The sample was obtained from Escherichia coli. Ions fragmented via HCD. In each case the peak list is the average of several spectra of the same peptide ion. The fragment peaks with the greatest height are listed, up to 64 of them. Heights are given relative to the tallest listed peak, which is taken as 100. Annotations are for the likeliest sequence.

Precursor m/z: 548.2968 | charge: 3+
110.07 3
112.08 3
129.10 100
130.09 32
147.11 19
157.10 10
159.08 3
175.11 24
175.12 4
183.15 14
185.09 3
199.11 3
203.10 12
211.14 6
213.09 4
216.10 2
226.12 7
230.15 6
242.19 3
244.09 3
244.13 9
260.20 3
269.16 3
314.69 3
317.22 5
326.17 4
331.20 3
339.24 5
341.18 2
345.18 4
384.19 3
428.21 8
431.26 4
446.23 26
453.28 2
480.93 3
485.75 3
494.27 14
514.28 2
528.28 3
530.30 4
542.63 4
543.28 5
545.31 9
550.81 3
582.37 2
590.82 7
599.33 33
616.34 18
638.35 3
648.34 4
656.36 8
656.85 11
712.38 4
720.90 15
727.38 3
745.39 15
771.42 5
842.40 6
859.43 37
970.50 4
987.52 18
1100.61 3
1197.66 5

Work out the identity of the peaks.
147.11 = y1 | 260.20 = y2 | 317.22 = y3 | 431.26 = y4 | 545.31 = y5 | 616.34 = y6 | 745.39 = y7 | 859.43 = y8 | 987.52 = y9 | 494.27 = y9^2+ | 1100.61 = y10 | 550.81 = y10^2+ | 1197.66 = y11 | 599.33 = y11^2+ | 656.85 = y12^2+ | 720.90 = y13^2+ | 480.93 = y13^3+ | 771.42 = y14^2+ | 203.10 = b2 | 331.20 = b3 | 446.23 = b4 | 543.28 = b5 | 656.36 = b6 | 129.10 = y1-H2O | 130.09 = y1-NH3 | 242.19 = y2-H2O | 528.28 = y5-NH3 | 727.38 = y7-H2O | 842.40 = y8-NH3 | 970.50 = y9-NH3 | 485.75 = y9-NH3^2+ | 590.82 = y11-NH3^2+ | 648.34 = y12-NH3^2+ | 712.38 = y13-NH3^2+ | 185.09 = b2-H2O | 157.10 = b3-H2O^2+ | 428.21 = b4-H2O | 638.35 = b6-H2O | 175.11 = a2 | 542.63 = precursor-NH3^3+ | 183.15 = internal PI-CO | 211.14 = internal PI | 213.09 = internal DP | 216.10 = internal NE-CO | 230.15 = internal TK | 244.09 = internal NE | 244.13 = internal KD | 326.17 = internal DPI | 339.24 = internal PIK | 341.18 = internal KDP | 345.18 = internal TKD | 453.28 = internal PIKN

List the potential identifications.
{"TTKDPIKNEANNGLK": "99%"}